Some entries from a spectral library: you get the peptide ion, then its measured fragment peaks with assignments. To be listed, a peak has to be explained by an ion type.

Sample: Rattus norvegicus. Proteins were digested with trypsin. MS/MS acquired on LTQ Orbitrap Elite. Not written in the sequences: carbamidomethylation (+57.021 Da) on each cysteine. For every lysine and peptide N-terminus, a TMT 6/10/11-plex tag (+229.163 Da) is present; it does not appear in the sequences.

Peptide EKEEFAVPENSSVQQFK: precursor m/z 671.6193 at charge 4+
BEGIN PEAKS
[101.0709, 10] "Q immonium"
[120.0805, 18] "F immonium"
[230.1700, 65] "tag ion"
[341.1459, 18] "PEN internal"
[376.2759, 70] "y(1)"
[523.3442, 50] "y(2)"
[561.3161, 17] "b(5) 2+"
[596.8344, 78] "b(6) 2+"
[646.3684, 100] "b(7) 2+"
[651.4050, 20] "y(3)"
[759.4150, 21] "b(9) 2+"
[773.4090, 10] "y(12)-NH3 2+"
[779.4633, 25] "y(4)"
[1192.6598, 14] "b(6)"
[1291.7328, 26] "b(7)"
END PEAKS
Est. probability: 0.99

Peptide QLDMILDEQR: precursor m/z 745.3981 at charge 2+
BEGIN PEAKS
[102.0548, 9] "E immonium"
[104.0527, 7] "M immonium"
[158.0923, 13] "y(1)-NH3"
[175.1189, 62] "y(1)"
[229.1182, 8] "LD internal"
[230.1701, 100] "tag ion"
[286.1512, 16] "y(2)-NH3"
[303.1775, 68] "y(2)"
[330.2337, 23] "a(1)"
[358.2290, 42] "b(1)"
[360.1600, 5] "LDM internal"
[415.1952, 6] "y(3)-NH3"
[432.2201, 66] "y(3)"
[443.3188, 8] "a(2)"
[471.3142, 12] "b(2)"
[530.2237, 7] "y(4)-NH3"
[547.2460, 10] "y(4)"
[586.3397, 66] "b(3)"
[660.3315, 8] "y(5)"
[717.3802, 45] "b(4)"
[736.8882, 9] "precursor-NH3 2+"
[802.4729, 8] "a(5)"
[830.4638, 40] "b(5)"
[904.4553, 39] "y(7)"
[943.5497, 9] "b(6)"
[1019.4854, 18] "y(8)"
[1058.5746, 25] "b(7)"
[1132.5634, 16] "y(9)"
[1187.6167, 12] "b(8)"
[1315.6825, 6] "b(9)"
END PEAKS
Est. probability: 0.99

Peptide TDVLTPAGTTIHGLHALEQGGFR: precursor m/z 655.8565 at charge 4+
BEGIN PEAKS
[101.0718, 8] "Q immonium"
[110.0721, 33] "H immonium"
[120.0817, 13] "F immonium"
[141.1033, 21] "PA-CO internal"
[169.0972, 19] "PA internal"
[175.1187, 22] "y(1)"
[195.0887, 8] "HG internal"
[226.1195, 11] "PAG internal"
[230.1700, 46] "tag ion"
[331.2188, 9] "b(1)"
[428.2139, 9] "LEQG internal"
[436.2303, 9] "y(4)"
[446.2445, 62] "b(2)"
[517.3190, 13] "a(3)"
[545.3131, 100] "b(3)"
[564.2869, 16] "y(5)"
[630.4019, 11] "a(4)"
[658.3979, 84] "b(4)"
[661.3423, 35] "y(12) 2+"
[693.3292, 17] "y(6)"
[741.4344, 18] "b(5)-H2O"
[759.4482, 26] "b(5)"
[806.4168, 19] "y(7)"
[847.4428, 13] "y(16) 2+"
[877.4522, 21] "y(8)"
[882.9606, 11] "y(17) 2+"
[931.4864, 14] "y(18) 2+"
[931.9888, 19] "y(18) 2+ isotope"
[1014.5102, 20] "y(9)"
[1127.5985, 15] "y(10)"
[1184.6201, 35] "y(11)"
[1321.6807, 21] "y(12)"
END PEAKS
Est. probability: 0.99